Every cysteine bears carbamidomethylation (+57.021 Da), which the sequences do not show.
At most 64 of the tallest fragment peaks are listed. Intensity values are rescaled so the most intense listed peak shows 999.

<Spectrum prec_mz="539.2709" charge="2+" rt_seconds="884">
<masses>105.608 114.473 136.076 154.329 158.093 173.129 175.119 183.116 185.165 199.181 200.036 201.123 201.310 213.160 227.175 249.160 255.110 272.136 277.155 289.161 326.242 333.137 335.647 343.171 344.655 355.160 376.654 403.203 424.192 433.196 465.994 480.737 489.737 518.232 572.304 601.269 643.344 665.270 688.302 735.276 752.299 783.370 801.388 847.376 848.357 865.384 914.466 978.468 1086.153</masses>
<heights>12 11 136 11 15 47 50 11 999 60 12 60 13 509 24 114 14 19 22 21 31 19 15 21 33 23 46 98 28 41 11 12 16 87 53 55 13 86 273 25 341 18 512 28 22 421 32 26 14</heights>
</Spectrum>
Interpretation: VILSM[Oxidation]DNNR (almost certain)
Molecular formula: C43H76N14O16S | Monoisotopic mass: 1076.5284 Da | Mass error: -1.1 ppm | Precursor neutral mass: 1076.527 Da
Assigned peaks:
158.093,y1-NH3
173.129,int(LS-CO)
175.119,y1
185.165,a2
199.181,int(IL-CO)
201.123,int(LS)
213.160,b2
227.175,int(IL)
272.136,y2-NH3
289.161,y2
326.242,b3
333.137,y5 2+
344.655,y6-CH4SO 2+
376.654,y6 2+
403.203,y3
424.192,y7-H2O 2+
433.196,y7 2+
480.737,y8-H2O 2+
489.737,y8 2+
518.232,y4
601.269,y5-CH4SO
665.270,y5
688.302,y6-CH4SO
735.276,y6-NH3
752.299,y6
801.388,y7-CH4SO
847.376,y7-H2O
848.357,y7-NH3
865.384,y7
914.466,y8-CH4SO
978.468,y8

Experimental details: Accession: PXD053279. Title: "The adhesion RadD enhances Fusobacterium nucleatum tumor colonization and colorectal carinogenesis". The specimen is from Homo sapiens. Sample conditions: strain: HCT116 (prey membrane proteins); material: streptavidin pull-down eluate; genotype: wild type F. nucleatum bait; treatment: bait: biotinylated F. nucleatum membrane proteins. The peptides come from proteins digested with trypsin. Fragmentation was carried out by HCD, with Q Exactive HF as the instrument.